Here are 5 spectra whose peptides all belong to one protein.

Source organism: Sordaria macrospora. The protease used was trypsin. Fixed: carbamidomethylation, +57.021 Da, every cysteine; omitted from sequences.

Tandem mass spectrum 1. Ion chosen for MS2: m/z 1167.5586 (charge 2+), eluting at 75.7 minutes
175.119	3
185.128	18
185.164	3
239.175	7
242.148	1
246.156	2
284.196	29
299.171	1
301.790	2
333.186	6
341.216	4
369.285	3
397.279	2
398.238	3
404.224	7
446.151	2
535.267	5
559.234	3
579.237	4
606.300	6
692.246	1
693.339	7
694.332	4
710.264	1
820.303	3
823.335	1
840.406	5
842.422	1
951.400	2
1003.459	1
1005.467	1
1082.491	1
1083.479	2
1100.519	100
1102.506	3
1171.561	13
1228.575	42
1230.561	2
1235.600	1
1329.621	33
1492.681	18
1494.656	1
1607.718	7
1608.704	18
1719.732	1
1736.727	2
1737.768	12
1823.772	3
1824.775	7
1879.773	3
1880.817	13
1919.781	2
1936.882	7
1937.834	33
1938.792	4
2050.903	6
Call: IAVIGGSEDYTGAPYFSAMASAR
Certainty: 99%
Assigned peaks: 1100.519 y10 | 1228.575 y12 | 1937.834 y19 | 1329.621 y13 | 284.196 b3 | 1492.681 y14 | 185.128 b2 | 1171.561 y11 | 1880.817 y18 | 693.339 y7 | 1607.718 y15 | 404.224 y4 | 606.300 y6 | 2050.903 y20 | 333.186 y3 | 840.406 y8 | 535.267 y5 | 341.216 internal-AVIG | 175.119 y1 | 369.285 a4 | 1102.506 y22-NH3++ | 1823.772 y17 | 1736.727 y16 | 397.279 b4 | 1083.479 y10-NH3 | 246.156 y2 | 1003.459 y9 | 1082.491 y10-H2O | 1719.732 y16-NH3 | 842.422 b9

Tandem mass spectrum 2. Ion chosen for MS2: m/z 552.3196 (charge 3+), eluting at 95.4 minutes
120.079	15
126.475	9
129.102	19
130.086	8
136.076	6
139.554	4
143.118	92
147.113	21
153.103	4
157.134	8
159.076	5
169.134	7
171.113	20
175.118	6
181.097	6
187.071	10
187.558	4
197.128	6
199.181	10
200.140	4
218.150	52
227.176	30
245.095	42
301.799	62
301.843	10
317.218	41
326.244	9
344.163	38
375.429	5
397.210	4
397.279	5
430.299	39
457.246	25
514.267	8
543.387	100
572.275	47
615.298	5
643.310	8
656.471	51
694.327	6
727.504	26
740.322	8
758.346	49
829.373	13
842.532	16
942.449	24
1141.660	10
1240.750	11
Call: GIPM[Oxidation]VLDADALLLVAK
Certainty: 99%
Assigned peaks: 543.387 y5 | 143.118 a2 | 218.150 y2 | 656.471 y6 | 572.275 internal-PM[Oxidation]VLD | 245.095 internal-PM[Oxidation] | 317.218 y3 | 430.299 y4 | 344.163 internal-PM[Oxidation]V | 227.176 internal-LL | 727.504 y7 | 457.246 internal-IPM[Oxidation]V | 147.113 y1 | 171.113 b2 | 129.102 y1-H2O | 842.532 y8 | 1240.750 y12 | 199.181 internal-LL-CO | 187.071 internal-DA | 326.244 internal-LLV | 130.086 y1-NH3 | 514.267 b5 | 643.310 internal-PM[Oxidation]VLDA | 397.279 internal-LLVA | 159.076 internal-DA-CO | 153.103 b2-H2O | 200.140 y2-H2O

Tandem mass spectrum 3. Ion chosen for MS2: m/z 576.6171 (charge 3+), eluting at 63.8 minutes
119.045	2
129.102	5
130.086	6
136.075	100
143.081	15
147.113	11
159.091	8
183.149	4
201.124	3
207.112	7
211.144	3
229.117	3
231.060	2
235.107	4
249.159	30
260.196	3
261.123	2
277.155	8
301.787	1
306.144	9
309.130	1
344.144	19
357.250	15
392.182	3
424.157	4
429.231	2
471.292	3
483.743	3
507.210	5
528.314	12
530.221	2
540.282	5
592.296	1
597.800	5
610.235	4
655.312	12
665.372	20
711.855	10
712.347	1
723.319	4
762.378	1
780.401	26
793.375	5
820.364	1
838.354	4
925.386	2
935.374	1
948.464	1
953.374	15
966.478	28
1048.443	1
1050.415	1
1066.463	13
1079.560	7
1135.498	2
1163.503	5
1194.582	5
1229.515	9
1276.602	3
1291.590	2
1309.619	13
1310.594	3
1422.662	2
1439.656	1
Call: AAYLDDLWDHGNPLK
Certainty: 99%
Assigned peaks: 136.075 imm. Y | 249.159 internal-YL-CO | 966.478 y8 | 780.401 y7 | 665.372 y6 | 344.144 internal-LDD | 143.081 b2 | 357.250 y3 | 1309.619 y11 | 528.314 y5 | 655.312 y11++ | 147.113 y1 | 711.855 y12++ | 306.144 b3 | 277.155 internal-YL | 159.091 imm. W | 1079.560 y9 | 207.112 internal-AY-CO | 130.086 y1-NH3 | 129.102 y1-H2O | 597.800 y10++ | 507.210 internal-YLDD | 1194.582 y10 | 540.282 y9++ | 793.375 y13++ | 235.107 internal-AY | 183.149 internal-PL-CO | 424.157 internal-DHGN | 229.117 internal-LD | 471.292 y4 | 392.182 internal-YLD | 201.124 internal-LD-CO | 260.196 y2 | 483.743 y8++ | 211.144 internal-PL | 530.221 internal-DDLW | 1291.590 y11-H2O | 231.060 internal-DD | 309.130 internal-HGN

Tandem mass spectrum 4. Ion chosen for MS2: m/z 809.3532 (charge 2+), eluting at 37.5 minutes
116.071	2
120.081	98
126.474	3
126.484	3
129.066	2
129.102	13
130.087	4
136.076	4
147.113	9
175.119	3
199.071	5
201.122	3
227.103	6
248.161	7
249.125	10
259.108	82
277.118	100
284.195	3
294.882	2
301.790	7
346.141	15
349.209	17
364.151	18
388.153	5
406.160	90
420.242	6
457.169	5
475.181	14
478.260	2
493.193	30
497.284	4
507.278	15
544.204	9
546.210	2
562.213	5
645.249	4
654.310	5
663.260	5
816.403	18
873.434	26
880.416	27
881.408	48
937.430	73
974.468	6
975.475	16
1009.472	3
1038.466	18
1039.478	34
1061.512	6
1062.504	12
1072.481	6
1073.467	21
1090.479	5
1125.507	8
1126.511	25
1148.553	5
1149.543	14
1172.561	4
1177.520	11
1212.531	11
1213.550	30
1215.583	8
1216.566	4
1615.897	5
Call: [Acetyl]-SFESSTGPEM[Oxidation]SATTK
Certainty: 99%
Assigned peaks: 277.118 b2 | 120.081 imm. F | 406.160 b3 | 259.108 b2-H2O | 937.430 y9 | 493.193 b4 | 880.416 y8 | 873.434 y9-CH4SO | 1038.466 y10 | 364.151 internal-FES | 349.209 y3 | 507.278 y5 | 346.141 internal-FES-H2O | 475.181 b4-H2O | 129.102 y1-H2O | 1212.531 y12 | 249.125 a2 | 147.113 y1 | 1125.507 y11 | 248.161 y2 | 420.242 y4 | 1061.512 y11-CH4SO | 227.103 internal-PE | 388.153 b3-H2O | 654.310 y6 | 663.260 b6-H2O | 562.213 b5-H2O | 130.087 y1-NH3

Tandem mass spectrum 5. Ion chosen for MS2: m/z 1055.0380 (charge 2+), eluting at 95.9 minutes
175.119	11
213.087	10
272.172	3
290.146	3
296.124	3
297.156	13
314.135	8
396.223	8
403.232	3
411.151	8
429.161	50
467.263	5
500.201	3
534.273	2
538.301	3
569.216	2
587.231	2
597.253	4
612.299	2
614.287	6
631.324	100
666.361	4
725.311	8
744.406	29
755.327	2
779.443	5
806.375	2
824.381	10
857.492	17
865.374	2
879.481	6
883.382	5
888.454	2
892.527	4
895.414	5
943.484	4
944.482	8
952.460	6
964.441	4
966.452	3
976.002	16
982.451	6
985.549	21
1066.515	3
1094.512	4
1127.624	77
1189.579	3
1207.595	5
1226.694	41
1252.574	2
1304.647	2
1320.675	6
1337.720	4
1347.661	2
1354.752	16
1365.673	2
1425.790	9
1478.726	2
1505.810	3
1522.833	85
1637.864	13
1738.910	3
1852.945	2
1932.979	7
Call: SAPDTDPAQVAAQIIPMLDR
Certainty: 99%
Assigned peaks: 631.324 y5 | 1522.833 y14 | 1127.624 y10 | 429.161 internal-PDTD | 1226.694 y11 | 744.406 y6 | 985.549 y8 | 857.492 y7 | 1354.752 y12 | 976.002 y18++ | 297.156 internal-PAQ | 1637.864 y15 | 175.119 y1 | 213.087 internal-PD | 1425.790 y13 | 314.135 internal-PDT | 396.223 internal-PAQV | 1932.979 y18-H2O | 982.451 b10 | 883.382 b9 | 467.263 internal-PAQVA | 597.253 internal-PDTDPA | 1337.720 y12-NH3 | 964.441 b10-H2O | 1738.910 y16 | 290.146 y2 | 1505.810 y14-NH3 | 403.232 y3 | 538.301 internal-PAQVAA | 296.124 internal-PDT-H2O | 865.374 b9-H2O | 1365.673 b14 | 587.231 b6 | 569.216 b6-H2O | 1347.661 b14-H2O | 1252.574 b13 | 755.327 b8 | 534.273 y4

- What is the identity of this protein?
  ATP-dependent (S)-NAD(P)H-hydrate dehydratase (SMACR_05960, A0A8S8ZX70).

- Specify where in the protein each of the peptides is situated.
  SFESSTGPEMSATTK (2-16), IAVIGGSEDYTGAPYFSAMASAR (67-89), SAPDTDPAQVAAQIIPMLDR (141-160), GIPMVLDADALLLVAK (191-206), AAYLDDLWDHGNPLK (310-324).

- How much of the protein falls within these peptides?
  Sequence coverage: 89/379 residues, 23%.